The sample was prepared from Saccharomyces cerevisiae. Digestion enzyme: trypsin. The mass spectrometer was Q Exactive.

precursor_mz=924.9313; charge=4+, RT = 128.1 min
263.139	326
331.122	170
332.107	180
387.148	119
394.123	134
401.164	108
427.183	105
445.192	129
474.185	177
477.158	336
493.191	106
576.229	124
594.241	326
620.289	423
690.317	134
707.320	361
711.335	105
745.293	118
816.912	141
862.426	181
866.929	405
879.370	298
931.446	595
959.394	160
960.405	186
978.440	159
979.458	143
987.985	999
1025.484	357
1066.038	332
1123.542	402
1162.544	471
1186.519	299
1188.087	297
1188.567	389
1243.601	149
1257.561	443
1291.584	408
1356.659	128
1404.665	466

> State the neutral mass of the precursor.
The neutral mass is 3695.696 Da, from (m/z − 1.00728) × 4.

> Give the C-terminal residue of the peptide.
Residue: lysine (K).

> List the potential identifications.
#1 VYDDTIGDVDTQEDGVIETNIIEHYK[+114.0429]SEQEK - fairly high

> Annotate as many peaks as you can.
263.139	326 b2
331.122	170 ?
332.107	180 internal-DDT
387.148	119 internal-EQE
394.123	134 internal-YDD
401.164	108 internal-EDGV
427.183	105 ?
445.192	129 internal-DDTI
474.185	177 internal-DTQE
477.158	336 ?
493.191	106 b4
576.229	124 b5-18
594.241	326 b5
620.289	423 y5
690.317	134 ?
707.320	361 b6
711.335	105 ?
745.293	118 ?
816.912	141 ?
862.426	181 y6
866.929	405 y13^2+
879.370	298 b8
931.446	595 y14^2+
959.394	160 ?
960.405	186 ?
978.440	159 b9
979.458	143 ?
987.985	999 y15^2+
1025.484	357 y7
1066.038	332 y17^2+
1123.542	402 y18^2+
1162.544	471 y8
1186.519	299 ?
1188.087	297 y19^2+
1188.567	389 ?
1243.601	149 y20-17^2+
1257.561	443 ?
1291.584	408 y9
1356.659	128 ?
1404.665	466 y10

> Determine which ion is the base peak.
The signal at m/z 987.985 is annotated y15^2+: the last 15 residues (IETNIIEHYKSEQEK), charge 2+.

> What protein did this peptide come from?
High-affinity methionine permease (MUP1, P50276), residues 542 to 572.